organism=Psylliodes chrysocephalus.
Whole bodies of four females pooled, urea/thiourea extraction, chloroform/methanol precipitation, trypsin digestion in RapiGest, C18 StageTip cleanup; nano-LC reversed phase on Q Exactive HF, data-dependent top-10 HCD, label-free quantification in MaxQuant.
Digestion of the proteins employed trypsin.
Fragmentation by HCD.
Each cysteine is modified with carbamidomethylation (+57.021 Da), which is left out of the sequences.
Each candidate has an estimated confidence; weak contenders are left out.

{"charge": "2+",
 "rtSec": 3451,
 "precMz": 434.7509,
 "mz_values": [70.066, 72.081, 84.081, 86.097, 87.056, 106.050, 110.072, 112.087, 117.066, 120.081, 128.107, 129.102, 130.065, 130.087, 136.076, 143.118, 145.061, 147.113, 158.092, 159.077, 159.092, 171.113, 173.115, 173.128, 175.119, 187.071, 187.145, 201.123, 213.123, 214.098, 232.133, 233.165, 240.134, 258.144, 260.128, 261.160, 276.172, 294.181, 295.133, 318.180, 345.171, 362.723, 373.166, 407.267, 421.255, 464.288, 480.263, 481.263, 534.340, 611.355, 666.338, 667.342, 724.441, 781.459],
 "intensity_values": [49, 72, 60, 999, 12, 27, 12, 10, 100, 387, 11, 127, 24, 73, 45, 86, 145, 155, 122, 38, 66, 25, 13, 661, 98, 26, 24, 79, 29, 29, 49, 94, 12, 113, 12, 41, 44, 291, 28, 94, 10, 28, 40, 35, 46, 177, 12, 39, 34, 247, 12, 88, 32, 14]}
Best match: SGLFGIFK (50%) / SGIFGIFK (50%)
Leucine and isoleucine cannot be told apart here.
Annotated peaks, assuming the first:
y1	147.113
y2	294.181
y3	407.267
y4	464.288
y5	611.355
y6	724.441
y6^2+	362.723
y7	781.459
b2	145.061
b3	258.144
y1-H2O	129.102
y1-NH3	130.087
y2-H2O	276.172
b3-H2O	240.134
a2	117.066
internal GL-CO	143.118
internal GL	171.113
internal LF-CO	233.165
internal LF	261.160
internal GLF	318.180
immonium K-NH3	84.081
immonium L/I	86.097
immonium F	120.081